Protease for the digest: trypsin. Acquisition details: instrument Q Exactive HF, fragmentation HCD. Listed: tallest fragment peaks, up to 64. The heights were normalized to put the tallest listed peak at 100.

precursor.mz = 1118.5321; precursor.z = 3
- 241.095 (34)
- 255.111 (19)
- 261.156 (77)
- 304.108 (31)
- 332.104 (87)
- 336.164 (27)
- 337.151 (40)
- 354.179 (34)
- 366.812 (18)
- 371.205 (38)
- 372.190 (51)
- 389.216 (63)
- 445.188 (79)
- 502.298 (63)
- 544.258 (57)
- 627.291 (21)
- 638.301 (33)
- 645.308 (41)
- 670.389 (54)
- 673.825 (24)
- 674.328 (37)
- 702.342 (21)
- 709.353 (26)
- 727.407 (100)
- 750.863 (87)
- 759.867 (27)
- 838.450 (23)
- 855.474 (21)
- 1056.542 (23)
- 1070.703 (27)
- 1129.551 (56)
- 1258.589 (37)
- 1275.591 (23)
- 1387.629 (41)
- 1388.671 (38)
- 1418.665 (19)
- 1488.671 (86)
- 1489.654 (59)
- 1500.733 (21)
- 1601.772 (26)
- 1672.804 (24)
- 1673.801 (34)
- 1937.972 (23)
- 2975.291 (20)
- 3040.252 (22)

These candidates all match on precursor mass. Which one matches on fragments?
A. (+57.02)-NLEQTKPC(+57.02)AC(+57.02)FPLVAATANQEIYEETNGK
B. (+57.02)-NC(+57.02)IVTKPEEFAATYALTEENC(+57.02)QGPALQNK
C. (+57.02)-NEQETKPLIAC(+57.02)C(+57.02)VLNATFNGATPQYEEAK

Choose B, (+57.02)-NC(+57.02)IVTKPEEFAATYALTEENC(+57.02)QGPALQNK.

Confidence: 90%
Marked peaks:
261.16  y2
304.11  a2
332.10  b2
354.18  QGPA internal
371.21  y3-H2O
372.19  y3-NH3
389.22  y3
445.19  b3
502.30  y4
544.26  b4
627.29  b5-H2O
638.30  b10++
645.31  b5
670.39  y6
673.83  b11++
674.33  b11++ 13C
709.35  b12++
727.41  y7
750.86  b13-H2O++
759.87  b13++
838.45  y8-NH3
855.47  y8
1129.55  y10
1258.59  y11
1275.59  b10
1387.63  y12
1488.67  y13
1500.73  b13-H2O
1601.77  y14
1672.80  y15
1673.80  y15 13C